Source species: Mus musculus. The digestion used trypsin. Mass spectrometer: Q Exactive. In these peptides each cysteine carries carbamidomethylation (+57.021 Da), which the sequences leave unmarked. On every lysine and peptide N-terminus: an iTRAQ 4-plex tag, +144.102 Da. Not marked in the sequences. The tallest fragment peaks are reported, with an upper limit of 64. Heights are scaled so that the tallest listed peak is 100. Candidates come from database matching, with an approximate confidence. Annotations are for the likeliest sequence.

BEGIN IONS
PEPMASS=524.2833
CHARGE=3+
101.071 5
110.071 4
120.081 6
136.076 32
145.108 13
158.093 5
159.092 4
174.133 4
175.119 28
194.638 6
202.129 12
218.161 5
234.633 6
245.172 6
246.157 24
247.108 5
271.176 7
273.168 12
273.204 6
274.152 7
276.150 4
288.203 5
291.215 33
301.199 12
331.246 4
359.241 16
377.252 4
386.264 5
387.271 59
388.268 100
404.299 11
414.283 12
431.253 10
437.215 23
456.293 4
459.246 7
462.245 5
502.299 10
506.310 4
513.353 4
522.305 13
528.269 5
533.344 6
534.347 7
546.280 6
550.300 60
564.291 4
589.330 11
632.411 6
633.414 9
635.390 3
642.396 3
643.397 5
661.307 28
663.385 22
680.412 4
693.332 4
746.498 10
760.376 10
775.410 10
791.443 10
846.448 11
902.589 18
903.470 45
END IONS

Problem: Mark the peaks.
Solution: [(101.071, "imm Q"), (136.076, "imm Y"), (145.108, "tag ion"), (194.638, "y2(2+)"), (246.157, "a1"), (273.204, "y1-H2O"), (274.152, "b1"), (291.215, "y1"), (388.268, "y2"), (437.215, "b2"), (522.305, "a3"), (550.300, "b3"), (635.390, "a4"), (663.385, "b4"), (791.443, "b5")]

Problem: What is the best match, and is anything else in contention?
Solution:
  EYLLQYNDPK	99%

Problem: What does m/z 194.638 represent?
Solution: m/z 194.638 is y2(2+): the last 2 residues (PK), charge 2+.

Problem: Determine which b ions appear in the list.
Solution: b1, b2, b3, b4 and b5.

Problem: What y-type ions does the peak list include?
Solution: y1 and y2.